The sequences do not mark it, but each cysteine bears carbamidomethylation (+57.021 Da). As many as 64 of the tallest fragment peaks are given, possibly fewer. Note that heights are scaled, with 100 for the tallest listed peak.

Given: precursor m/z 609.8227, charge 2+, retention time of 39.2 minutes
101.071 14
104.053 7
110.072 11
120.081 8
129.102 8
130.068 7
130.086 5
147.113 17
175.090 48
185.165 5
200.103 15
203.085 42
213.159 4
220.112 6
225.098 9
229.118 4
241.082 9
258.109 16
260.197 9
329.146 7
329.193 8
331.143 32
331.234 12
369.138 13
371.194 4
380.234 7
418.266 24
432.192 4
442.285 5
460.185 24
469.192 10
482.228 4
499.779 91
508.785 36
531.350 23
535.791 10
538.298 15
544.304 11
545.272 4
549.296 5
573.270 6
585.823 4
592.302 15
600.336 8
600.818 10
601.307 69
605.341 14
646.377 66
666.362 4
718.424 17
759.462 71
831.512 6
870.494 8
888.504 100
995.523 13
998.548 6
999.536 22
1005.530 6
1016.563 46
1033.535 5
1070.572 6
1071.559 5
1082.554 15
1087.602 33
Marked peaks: 147.113 y1 +K; 260.197 y2 +L; 331.234 y3 +A; 418.266 y4 +S; 531.350 y5 +L; 646.377 y6 +D; 759.462 y7 +I; 380.234 y7^2; 888.504 y8 +E; 1016.563 y9 +Q; 508.785 y9^2; 1087.602 y10 +A; 544.304 y10^2; 203.085 b2 +MA; 331.143 b3 +Q; 460.185 b4 +E; 573.270 b5 +I; 129.102 y1-H2O; 130.086 y1-NH3; 870.494 y8-H2O; 998.548 y9-H2O; 999.536 y9-NH3; 499.779 y9-H2O^2; 1070.572 y10-NH3; 535.791 y10-NH3^2; 175.090 a2; 432.192 a4; 545.272 a5; 600.818 precursor-H2O^2; 601.307 precursor-NH3^2; 200.103 internal-AQ; 229.118 internal-ID; 258.109 internal-QE; 329.146 internal-AQE; 371.194 internal-QEI; 101.071 immonium Q; 104.053 immonium M
Putative peptide: MAQEIDLSALK - secure, 99%
Theoretical neutral mass: 1217.6326 Da; Matched intensity: 80%; Order not shown by the fragments: none

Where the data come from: Conditions of this sample: run type: standard. These are HCD spectra. Source: synthetic peptides.